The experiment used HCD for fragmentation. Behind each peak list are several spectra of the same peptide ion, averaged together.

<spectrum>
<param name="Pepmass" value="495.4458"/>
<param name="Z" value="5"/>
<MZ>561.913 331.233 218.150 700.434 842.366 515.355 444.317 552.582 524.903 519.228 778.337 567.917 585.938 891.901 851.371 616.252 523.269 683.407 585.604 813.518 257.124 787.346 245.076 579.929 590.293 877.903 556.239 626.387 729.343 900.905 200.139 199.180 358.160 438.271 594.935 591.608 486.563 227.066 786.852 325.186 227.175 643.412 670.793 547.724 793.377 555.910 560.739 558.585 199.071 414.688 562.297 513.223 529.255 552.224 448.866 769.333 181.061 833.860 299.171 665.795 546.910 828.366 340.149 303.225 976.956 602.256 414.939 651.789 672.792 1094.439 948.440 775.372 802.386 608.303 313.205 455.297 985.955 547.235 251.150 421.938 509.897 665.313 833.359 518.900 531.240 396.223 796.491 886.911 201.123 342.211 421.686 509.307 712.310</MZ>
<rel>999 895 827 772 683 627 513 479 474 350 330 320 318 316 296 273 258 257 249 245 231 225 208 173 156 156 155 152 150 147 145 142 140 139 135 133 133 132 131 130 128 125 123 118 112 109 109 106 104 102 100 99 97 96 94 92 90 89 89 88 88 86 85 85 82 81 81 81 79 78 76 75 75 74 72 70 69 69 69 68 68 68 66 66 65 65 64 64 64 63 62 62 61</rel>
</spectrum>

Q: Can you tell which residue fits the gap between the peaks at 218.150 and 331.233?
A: Observed difference: 113.083. Matching residue: leucine or isoleucine (L/I). Residue mass: 113.084.

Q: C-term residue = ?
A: Lysine, symbol K.

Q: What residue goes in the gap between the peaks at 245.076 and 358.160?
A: Difference 113.084, in line with leucine or isoleucine (L/I) (residue mass 113.084).

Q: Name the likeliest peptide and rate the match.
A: EDLLHGGAH[+79.9663]KT[+79.9663]NQVLGQALLAK (firm, 99%)

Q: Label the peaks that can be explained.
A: y2 at 218.150, y3 at 331.233, y4 at 444.317, y5 at 515.355, y6 at 643.412, y7 at 700.434, y8 at 813.518, b2 at 245.076, b3 at 358.160, b5 at 608.303, b8 at 793.377, y2-H2O at 200.139, y2-NH3 at 201.123, y6-NH3 at 626.387, y7-NH3 at 683.407, y7-NH3++ at 342.211, y8-NH3 at 796.491, b2-H2O at 227.066, b3-H2O at 340.149, b5-H2O at 590.293, b8-H2O at 775.372, GQA internal at 257.124, LGQ internal at 299.171, KT[+79.9663]NQ internal at 552.224

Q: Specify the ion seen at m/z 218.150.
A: The ion y2 gives the peak at m/z 218.150; it corresponds to the last 2 residues (AK), charge 1+.

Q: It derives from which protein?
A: Tryptophan synthase beta chain (trpB, P0A879), residues 78 to 99.

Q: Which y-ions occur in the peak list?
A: y2, y3, y4, y5, y6, y7 and y8.

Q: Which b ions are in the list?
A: b2, b3, b5 and b8.